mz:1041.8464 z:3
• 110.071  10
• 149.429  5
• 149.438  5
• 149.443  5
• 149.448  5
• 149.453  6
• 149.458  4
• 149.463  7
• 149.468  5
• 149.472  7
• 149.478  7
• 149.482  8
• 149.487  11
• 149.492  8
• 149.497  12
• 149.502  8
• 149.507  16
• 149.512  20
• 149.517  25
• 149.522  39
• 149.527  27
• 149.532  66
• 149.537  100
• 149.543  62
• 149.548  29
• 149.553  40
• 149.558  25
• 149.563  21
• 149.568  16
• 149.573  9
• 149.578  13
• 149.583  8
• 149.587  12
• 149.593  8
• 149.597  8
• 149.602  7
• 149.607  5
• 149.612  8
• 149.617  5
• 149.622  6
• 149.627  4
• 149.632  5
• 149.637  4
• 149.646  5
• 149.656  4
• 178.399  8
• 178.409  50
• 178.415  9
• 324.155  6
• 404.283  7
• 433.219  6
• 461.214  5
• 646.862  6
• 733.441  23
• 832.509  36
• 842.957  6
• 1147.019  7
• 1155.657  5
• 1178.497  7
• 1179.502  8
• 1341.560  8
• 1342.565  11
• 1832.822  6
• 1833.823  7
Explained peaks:
110.071  H immonium
404.283  b1
646.862  b9^2
733.441  b4
832.509  b5
1155.657  b8
1178.497  y11
1179.502  y11 M+1
1341.560  y12
1342.565  y12 M+1
Best match: [+304.2071]-VSIEVPPEHPFFVYGQGWSSC[+57.0215]SPGR, probability 0.90
Modified residues: a TMTpro tag on the N-terminus and carbamidomethylation on C21
Elemental formula: C137[13C]7H208N34[15N]2O40S
Theoretical neutral mass: 3122.5245 Da
Share of listed intensity explained: 13%
Backbone bonds with an ion: 7 of 24
Measured neutral mass: 3122.517 Da
Stretches of unproven order: S2-E4, P6-E8, P10-V13, G15-R25

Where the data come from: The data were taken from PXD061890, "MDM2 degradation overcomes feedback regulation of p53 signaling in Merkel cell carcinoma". Sample species: Homo sapiens. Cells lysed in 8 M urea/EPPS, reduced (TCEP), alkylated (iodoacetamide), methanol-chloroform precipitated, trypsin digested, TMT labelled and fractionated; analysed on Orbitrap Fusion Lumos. For digestion, trypsin was used. MS instrument: Orbitrap Fusion Lumos | fragmentation: HCD.